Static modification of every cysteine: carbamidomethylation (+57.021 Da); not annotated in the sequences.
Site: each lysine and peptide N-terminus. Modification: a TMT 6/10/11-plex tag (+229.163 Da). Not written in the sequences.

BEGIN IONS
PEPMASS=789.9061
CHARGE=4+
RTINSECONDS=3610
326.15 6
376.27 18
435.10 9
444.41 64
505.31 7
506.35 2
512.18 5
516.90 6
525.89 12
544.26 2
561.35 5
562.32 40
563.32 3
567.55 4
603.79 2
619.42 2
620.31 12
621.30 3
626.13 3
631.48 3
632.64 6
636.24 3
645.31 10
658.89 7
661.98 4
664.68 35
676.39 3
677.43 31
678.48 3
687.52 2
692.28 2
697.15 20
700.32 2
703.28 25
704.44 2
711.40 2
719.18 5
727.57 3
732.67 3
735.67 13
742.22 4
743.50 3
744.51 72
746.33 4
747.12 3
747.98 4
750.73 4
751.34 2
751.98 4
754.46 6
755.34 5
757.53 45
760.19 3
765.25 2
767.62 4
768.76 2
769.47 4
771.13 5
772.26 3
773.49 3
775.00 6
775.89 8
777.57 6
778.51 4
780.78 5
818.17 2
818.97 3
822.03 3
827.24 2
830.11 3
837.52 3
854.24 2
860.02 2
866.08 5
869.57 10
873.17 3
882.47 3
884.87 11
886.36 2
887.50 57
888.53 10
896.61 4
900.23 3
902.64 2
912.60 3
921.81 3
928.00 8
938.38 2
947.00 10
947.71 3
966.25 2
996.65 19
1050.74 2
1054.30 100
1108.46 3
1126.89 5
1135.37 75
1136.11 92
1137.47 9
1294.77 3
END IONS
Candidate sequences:
1. FNIDGNNERPTPPPNVDYPLDGEK (secure, 99%)
PTMs: only the fixed ones
Error: +0.7 ppm
Explained intensity: 51%
Cleavages seen: 10 of 23
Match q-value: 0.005
Source protein: Actin-related protein 10 (Actr10, Q9QZB7)
Position in protein: 231-254
Species: Mus musculus
Observed mass: 3155.595 Da
Assignments: y1 = 376.27; y6^2 = 444.41; y2 = 505.31; y2+i = 506.35; y7^2 = 525.89; y3 = 562.32; y3+i = 563.32; b9^2 = 645.31; y4 = 677.43; y4+i = 678.48; b11^2 = 744.51; y6-18 = 869.57; y6 = 887.50; y6+i = 888.53; b15^2 = 947.00; b16^2 = 996.65; b17^2 = 1054.30; b18^2 = 1135.37

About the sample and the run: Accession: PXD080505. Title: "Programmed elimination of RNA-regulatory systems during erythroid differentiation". Species listed for the study: Homo sapiens and Mus musculus. The sample: material: sorted blood reticulocytes; method: TMT multiplexed, SPS-MS3 with FAIMS; fraction: BPRP fraction 01. The digest was prepared with trypsin. These are CID spectra. Fragment masses are of low resolution, good to about 0.5 m/z.